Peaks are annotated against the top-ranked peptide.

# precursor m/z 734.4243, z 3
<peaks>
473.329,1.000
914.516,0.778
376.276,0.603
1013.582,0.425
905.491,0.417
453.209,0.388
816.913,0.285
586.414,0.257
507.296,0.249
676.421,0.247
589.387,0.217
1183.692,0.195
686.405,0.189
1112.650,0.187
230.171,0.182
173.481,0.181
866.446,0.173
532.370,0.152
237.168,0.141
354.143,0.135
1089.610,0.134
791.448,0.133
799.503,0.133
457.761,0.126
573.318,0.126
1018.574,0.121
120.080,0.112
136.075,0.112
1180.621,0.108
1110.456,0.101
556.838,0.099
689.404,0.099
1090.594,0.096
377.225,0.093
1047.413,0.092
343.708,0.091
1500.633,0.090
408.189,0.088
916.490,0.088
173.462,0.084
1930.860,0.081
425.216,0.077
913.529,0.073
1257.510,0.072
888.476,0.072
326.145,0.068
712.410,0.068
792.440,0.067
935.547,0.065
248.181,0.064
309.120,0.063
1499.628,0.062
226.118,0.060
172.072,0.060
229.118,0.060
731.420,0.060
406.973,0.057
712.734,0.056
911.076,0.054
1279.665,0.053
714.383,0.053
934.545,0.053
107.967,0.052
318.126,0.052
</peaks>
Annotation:
mz,ion
229.118,int(LD)
230.171,cleaved tag
376.276,y1+
532.370,y3+
573.318,b3+
589.387,y4+
676.421,y5+
686.405,b4+
791.448,y6+
905.491,y7+
914.516,b6+
1013.582,b7+
1018.574,y8+
1089.610,y9+
1112.650,b8+
1183.692,b9+
Sequence: (+229.16)-QNTLLDVVAINDSGGVK(+229.16) (high, 99%)
Modifications: a TMT 6/10/11-plex tag on the N-terminus and a TMT 6/10/11-plex tag on K17 | Formula: C90[13C]8H167N23[15N]2O31 | Precursor error: +1.9 ppm | Share of listed intensity explained: 42% | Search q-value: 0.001 | Protein match: Glyceraldehyde-3-phosphate dehydrogenase A, chloroplastic (GAPA, P50362) | Location: 60-76 | Taxon: Chlamydomonas reinhardtii | Observed mass: 2200.251 Da

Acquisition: Origin (species): Chlamydomonas reinhardtii. For digestion, trypsin was used. The instrument was Orbitrap Fusion, and the fragmentation method was HCD.